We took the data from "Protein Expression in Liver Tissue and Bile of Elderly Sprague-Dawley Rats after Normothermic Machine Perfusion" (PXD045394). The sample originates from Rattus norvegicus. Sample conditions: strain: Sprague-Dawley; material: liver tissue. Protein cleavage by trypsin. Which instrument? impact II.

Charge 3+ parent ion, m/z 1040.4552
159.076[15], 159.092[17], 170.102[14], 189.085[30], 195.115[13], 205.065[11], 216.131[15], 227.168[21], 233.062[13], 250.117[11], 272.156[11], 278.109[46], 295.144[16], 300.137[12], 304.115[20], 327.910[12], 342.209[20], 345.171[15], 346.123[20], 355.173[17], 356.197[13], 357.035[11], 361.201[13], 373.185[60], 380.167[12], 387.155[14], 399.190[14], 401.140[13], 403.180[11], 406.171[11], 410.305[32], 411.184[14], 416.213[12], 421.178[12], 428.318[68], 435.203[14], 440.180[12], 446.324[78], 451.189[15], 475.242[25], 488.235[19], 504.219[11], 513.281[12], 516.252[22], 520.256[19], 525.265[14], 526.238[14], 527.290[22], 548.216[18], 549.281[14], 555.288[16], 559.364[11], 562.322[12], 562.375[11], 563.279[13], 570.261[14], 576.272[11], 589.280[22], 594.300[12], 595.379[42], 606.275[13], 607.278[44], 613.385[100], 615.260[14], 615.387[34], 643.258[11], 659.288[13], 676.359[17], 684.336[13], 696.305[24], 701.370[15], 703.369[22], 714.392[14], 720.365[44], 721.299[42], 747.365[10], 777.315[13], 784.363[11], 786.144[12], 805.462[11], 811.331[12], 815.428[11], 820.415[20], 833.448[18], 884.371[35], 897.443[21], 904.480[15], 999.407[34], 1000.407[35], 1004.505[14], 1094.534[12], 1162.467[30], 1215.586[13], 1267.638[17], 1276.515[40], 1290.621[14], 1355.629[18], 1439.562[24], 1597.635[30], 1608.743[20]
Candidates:
1) SVWFSLLSSEESGLGTYNYDYDMNWR, 99%
Chemical formula: C141H195N33O46S
Matched intensity: 30%
Cleavages seen: 15 of 25
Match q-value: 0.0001
Protein match: Aa1018 (Vtn, Q7TQ11)
Taxon: Rattus norvegicus
Observed mass: 3118.344 Da
Residues whose order the peaks leave open: S1-W3, S8-L14, G15-T16, W25-R26
Assignments: 373.185 b3 | 607.278 b5 | 720.365 b6 | 721.299 y5 | 1276.515 y9 | 1000.407 y7 13C | 884.371 y6 | 999.407 y7 | 1597.635 y12 | 1162.467 y8 | 475.242 y3 | 1439.562 y10 | 589.280 b5-18 | 304.115 internal-SSE | 346.123 internal-SEE | 520.256 b4 | 833.448 b7 | 159.092 W immonium | 355.173 b3-18 | 606.275 y4 | 361.201 y2 | 805.462 a7